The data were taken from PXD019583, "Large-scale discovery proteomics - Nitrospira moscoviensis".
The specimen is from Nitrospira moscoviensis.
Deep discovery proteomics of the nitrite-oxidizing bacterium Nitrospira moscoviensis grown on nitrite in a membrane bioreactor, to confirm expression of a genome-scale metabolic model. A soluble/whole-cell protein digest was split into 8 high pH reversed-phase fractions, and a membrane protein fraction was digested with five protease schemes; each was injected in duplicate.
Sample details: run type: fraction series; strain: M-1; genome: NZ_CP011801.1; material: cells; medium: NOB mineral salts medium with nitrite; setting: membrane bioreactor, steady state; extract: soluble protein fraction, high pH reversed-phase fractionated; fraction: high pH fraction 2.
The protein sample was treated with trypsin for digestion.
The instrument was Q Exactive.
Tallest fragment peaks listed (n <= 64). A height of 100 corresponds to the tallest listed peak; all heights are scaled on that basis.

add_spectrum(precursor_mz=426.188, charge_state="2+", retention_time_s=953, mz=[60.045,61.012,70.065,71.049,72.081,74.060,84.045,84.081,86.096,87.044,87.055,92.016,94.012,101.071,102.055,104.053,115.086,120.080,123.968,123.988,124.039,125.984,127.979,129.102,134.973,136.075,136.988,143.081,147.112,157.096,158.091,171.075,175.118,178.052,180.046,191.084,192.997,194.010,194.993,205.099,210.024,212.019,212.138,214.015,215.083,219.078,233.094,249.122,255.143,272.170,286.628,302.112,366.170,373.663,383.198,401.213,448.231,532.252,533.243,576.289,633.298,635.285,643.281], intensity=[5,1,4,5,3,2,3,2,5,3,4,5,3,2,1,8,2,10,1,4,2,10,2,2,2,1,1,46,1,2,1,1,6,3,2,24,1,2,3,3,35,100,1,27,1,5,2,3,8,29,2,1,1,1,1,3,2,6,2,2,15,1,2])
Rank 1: SMTMEPR
Confidence in the match: secure
PTMs: none | Elemental formula: C33H58N10O12S2 | Matched intensity: 28% | Source protein: Dihydroorotate dehydrogenase (pyrD, A0A0K2G972) | Residues: 46-52 | Measured neutral mass: 850.361 Da | Order not shown by the fragments: S1-M2
Assigned peaks:
- 175.118: y1
- 272.170: y2
- 401.213: y3
- 532.252: y4
- 633.298: y5
- 219.078: b2
- 158.091: y1-NH3
- 255.143: y2-NH3
- 383.198: y3-H2O
- 373.663: y6-H2O^2
- 302.112: b3-H2O
- 60.045: a1
- 191.084: a2
- 70.065: immonium P
- 74.060: immonium T
- 84.045: immonium E-H2O
- 102.055: immonium E
- 104.053: immonium M